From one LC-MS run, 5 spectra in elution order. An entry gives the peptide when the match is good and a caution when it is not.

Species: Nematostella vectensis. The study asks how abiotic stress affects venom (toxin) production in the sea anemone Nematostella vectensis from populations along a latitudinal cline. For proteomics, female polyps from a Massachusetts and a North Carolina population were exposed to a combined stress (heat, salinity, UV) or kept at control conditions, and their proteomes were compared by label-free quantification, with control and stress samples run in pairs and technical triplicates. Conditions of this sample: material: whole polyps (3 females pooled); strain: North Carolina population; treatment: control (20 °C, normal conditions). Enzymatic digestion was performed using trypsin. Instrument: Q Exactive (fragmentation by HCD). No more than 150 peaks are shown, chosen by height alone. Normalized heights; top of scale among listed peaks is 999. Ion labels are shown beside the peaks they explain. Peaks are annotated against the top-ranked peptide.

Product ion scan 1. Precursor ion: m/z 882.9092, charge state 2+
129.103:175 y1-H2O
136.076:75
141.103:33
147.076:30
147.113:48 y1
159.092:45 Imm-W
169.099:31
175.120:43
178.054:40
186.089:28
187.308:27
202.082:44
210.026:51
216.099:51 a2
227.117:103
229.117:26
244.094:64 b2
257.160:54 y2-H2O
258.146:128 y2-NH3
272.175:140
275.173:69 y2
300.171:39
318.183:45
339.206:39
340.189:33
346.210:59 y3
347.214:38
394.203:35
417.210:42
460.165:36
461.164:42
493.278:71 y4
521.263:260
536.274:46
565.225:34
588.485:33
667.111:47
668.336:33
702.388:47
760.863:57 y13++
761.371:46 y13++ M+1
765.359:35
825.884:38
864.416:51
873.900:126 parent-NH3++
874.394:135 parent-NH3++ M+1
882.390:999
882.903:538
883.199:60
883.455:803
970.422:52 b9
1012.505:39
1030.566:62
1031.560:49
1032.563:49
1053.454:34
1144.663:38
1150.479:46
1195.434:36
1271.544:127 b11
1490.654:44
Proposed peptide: NEGSPDRVDWDFAQK as its M+1 isotope
P(correct): 0.90
Elemental formula: C76H110N22O27
Calculated mass: 1762.7911 Da
Share of listed intensity explained: 23%
Organism: Nematostella vectensis
Precursor neutral mass: 1763.804 Da (M+1 peak)

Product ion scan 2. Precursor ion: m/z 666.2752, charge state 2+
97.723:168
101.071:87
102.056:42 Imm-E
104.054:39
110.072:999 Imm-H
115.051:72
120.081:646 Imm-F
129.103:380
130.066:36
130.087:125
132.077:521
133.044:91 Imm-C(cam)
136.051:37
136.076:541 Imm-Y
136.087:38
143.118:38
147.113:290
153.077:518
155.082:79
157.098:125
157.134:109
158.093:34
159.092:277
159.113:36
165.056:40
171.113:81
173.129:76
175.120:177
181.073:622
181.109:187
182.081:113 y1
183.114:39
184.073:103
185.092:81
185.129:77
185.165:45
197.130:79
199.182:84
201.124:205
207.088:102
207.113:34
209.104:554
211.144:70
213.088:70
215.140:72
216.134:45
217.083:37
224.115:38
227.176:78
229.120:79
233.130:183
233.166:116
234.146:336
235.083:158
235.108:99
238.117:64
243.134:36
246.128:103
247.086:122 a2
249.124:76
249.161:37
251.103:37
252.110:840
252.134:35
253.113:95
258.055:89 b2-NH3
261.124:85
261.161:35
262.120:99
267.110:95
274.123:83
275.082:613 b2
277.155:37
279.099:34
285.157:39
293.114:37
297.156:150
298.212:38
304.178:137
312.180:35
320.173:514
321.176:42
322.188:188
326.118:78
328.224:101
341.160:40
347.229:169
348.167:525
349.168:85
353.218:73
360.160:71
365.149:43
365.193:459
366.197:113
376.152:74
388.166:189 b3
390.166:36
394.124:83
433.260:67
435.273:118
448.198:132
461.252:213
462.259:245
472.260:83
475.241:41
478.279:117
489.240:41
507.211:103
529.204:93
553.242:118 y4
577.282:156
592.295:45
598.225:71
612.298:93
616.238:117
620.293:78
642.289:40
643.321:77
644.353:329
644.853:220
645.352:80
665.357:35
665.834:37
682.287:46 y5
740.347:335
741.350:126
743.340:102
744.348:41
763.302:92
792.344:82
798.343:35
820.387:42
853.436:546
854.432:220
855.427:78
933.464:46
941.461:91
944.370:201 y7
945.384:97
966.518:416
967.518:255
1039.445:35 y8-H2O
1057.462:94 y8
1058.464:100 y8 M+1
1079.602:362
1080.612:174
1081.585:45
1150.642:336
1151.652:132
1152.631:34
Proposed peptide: NC[Carbamidomethyl]IFDEHSFY
P(correct): 0.55
Precursor neutral mass: 1330.536 Da

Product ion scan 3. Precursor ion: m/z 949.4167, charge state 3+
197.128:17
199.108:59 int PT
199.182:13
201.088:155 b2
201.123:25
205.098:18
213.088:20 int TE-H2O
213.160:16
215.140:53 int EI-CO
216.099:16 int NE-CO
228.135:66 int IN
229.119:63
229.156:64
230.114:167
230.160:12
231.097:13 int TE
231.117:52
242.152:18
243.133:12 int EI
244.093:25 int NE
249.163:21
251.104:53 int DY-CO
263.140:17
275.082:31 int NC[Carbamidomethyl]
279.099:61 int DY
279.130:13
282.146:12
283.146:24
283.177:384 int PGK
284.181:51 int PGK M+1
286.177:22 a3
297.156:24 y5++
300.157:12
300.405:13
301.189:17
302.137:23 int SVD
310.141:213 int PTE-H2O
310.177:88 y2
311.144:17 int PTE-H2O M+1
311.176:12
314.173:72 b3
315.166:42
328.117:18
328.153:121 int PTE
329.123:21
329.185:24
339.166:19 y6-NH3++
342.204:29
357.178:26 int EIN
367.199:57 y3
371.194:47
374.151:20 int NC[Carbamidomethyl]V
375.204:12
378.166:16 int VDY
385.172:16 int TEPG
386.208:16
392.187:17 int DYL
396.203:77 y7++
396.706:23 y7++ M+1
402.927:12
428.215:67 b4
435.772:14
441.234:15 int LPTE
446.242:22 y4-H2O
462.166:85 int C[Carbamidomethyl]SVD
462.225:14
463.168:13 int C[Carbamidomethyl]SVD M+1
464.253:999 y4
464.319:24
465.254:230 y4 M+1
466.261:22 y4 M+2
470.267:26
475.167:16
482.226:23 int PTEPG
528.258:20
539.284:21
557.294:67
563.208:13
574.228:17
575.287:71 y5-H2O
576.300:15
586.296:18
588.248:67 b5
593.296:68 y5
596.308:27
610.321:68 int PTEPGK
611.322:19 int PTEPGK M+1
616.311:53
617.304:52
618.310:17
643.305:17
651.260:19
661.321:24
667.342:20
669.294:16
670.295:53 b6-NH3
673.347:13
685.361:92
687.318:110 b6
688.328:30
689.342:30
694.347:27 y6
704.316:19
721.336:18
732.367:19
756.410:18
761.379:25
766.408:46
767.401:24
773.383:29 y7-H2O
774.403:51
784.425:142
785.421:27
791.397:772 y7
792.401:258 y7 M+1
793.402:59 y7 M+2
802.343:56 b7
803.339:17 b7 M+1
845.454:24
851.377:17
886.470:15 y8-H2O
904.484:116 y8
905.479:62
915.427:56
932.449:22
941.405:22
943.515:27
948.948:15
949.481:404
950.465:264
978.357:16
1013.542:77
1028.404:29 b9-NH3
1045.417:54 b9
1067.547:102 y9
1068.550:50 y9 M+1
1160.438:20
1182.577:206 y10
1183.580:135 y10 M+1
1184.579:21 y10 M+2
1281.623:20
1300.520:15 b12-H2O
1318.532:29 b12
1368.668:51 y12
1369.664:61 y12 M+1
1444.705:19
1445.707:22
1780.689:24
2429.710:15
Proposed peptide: AEINC[Carbamidomethyl]VDNEDGTC[Carbamidomethyl]SVDYLPTEPGKY
P(correct): 0.99
Elemental formula: C119H180N30O47S2
Calculated mass: 2845.2059 Da
Share of listed intensity explained: 66%
Organism: Nematostella vectensis
Precursor neutral mass: 2845.228 Da

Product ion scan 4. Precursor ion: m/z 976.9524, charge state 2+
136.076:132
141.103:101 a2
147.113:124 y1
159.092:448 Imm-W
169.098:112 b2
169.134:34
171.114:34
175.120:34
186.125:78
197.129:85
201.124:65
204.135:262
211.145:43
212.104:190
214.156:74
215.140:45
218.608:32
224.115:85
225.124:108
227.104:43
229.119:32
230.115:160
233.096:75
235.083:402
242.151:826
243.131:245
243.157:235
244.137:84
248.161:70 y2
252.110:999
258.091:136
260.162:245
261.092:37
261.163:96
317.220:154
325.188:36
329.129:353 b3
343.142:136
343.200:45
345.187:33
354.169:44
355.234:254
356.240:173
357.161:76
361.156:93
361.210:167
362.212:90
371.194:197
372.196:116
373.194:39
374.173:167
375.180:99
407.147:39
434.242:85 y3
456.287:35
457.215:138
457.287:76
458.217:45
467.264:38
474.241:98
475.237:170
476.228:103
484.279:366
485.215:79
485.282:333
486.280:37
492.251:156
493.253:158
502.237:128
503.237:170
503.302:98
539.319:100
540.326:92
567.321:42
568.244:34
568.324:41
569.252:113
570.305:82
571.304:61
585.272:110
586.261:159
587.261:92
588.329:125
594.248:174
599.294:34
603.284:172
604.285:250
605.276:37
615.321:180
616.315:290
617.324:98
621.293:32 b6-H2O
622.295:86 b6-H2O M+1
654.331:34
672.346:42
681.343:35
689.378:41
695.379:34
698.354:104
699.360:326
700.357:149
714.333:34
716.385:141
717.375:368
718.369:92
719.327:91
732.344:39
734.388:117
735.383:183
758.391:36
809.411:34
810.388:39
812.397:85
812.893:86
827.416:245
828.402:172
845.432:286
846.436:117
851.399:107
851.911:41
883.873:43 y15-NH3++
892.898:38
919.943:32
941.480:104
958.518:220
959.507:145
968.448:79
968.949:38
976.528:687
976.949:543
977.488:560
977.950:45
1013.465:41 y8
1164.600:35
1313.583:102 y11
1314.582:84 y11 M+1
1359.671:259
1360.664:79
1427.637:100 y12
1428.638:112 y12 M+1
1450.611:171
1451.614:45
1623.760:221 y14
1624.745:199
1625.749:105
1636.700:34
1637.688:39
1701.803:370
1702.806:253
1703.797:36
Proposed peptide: APC[Carbamidomethyl]PVNGGWSEFSEWTK as its M+1 isotope
P(correct): 0.55
Precursor neutral mass: 1951.890 Da (M+1 peak)

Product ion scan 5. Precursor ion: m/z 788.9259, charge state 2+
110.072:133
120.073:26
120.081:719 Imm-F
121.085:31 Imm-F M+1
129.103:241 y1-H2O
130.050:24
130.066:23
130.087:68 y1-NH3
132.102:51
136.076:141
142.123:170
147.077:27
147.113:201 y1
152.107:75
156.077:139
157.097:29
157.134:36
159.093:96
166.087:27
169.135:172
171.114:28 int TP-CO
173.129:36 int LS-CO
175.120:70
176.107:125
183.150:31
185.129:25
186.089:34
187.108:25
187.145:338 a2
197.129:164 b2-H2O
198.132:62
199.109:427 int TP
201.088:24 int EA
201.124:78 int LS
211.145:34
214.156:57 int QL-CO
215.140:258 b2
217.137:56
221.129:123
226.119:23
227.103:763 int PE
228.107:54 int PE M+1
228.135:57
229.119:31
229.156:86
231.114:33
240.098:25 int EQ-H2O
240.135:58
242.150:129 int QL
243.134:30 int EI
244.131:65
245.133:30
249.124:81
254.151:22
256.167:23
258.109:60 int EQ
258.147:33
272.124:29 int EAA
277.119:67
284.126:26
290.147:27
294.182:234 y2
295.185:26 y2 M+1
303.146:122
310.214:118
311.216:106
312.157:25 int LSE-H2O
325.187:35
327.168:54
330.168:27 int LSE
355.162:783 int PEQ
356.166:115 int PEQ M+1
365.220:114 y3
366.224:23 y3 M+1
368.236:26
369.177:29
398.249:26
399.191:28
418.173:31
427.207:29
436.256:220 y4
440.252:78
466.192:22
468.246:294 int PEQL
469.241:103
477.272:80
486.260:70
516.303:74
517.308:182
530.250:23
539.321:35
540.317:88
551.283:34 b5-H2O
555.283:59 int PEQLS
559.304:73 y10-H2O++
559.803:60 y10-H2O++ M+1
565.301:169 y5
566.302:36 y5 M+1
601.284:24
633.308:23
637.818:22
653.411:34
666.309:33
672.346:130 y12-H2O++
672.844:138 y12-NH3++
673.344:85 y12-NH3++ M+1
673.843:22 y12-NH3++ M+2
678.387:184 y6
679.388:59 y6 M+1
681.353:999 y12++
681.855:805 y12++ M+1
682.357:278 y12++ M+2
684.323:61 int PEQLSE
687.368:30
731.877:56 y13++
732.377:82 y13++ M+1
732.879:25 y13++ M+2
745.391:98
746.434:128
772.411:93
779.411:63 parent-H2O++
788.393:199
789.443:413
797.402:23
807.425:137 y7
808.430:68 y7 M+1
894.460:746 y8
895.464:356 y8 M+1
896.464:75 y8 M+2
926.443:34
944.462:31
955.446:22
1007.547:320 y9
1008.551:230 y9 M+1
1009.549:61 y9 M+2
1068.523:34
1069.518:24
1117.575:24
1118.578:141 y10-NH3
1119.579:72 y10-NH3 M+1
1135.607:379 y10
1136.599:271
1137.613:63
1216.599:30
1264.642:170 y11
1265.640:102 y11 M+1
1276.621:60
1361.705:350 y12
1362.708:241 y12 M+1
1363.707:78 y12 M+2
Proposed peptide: LTPEQLSEIEAAFK as its M+1 isotope
P(correct): 0.99
Elemental formula: C71H114N16O24
Calculated mass: 1574.8192 Da
Share of listed intensity explained: 70%
Organism: Nematostella vectensis
Precursor neutral mass: 1575.837 Da (M+1 peak)